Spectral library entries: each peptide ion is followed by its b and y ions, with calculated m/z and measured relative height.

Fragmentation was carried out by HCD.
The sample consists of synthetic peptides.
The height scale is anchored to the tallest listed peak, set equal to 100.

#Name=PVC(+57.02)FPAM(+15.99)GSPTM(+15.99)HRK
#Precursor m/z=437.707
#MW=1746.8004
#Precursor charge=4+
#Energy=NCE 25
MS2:
504.228 [100.0%] b4
538.752 [83.3%] y9(2+)
465.235 [67.2%] y8(2+)
393.208 [29.8%] y6(2+)
672.317 [27.9%] b6
574.271 [21.3%] y10(2+)
357.159 [20.7%] b3
415.534 [15.2%] y11(3+)
436.724 [9.8%] y7(2+)
785.409 [7.8%] y6
622.797 [7.0%] y11(2+)
197.128 [5.3%] b2
359.504 [5.2%] y9(3+)
440.273 [4.0%] y3
147.113 [3.1%] y1
587.308 [2.1%] y4
303.214 [1.9%] y2
688.356 [1.7%] y5
601.280 [1.6%] b5
929.462 [1.4%] y8
696.332 [1.2%] y12(2+)
872.441 [1.0%] y7
801.355 [1.0%] b14(2+)
383.183 [0.8%] y10(3+)
344.682 [0.7%] y5(2+)
END

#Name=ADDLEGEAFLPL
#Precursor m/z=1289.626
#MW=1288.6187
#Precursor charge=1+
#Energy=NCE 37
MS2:
302.098 [100.0%] b3
187.071 [34.8%] b2
229.155 [33.9%] y2
415.182 [33.3%] b4
544.225 [20.0%] b5
730.289 [16.0%] b7
601.246 [9.7%] b6
801.326 [8.2%] b8
342.239 [2.1%] y3
END

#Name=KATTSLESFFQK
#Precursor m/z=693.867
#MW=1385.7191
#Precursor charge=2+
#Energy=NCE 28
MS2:
147.113 [100.0%] y1
1258.631 [70.1%] y11
1187.594 [32.0%] y10
1112.562 [27.4%] b10
656.340 [19.5%] y5
965.494 [17.7%] b9
785.383 [11.3%] y6
1086.547 [11.2%] y9
985.499 [10.0%] y8
898.467 [9.7%] y7
1240.621 [9.6%] b11
731.393 [8.4%] b7
422.240 [6.8%] y3
275.171 [6.6%] y2
301.187 [6.4%] b3
200.139 [5.7%] b2
END

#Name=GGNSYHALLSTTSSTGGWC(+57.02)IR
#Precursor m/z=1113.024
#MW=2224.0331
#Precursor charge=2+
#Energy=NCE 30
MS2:
1312.595 [100.0%] y12
687.284 [79.7%] b7
800.369 [79.1%] b8
1425.679 [75.3%] y13
913.453 [67.2%] b9
1538.763 [57.9%] y14
616.247 [52.1%] b6
1084.513 [40.0%] y20(2+)
1609.800 [38.2%] y15
873.933 [23.1%] y16(2+)
1124.515 [18.7%] y10
1225.563 [16.2%] y11
175.119 [14.5%] y1
955.465 [13.6%] y17(2+)
1000.485 [12.3%] b10
END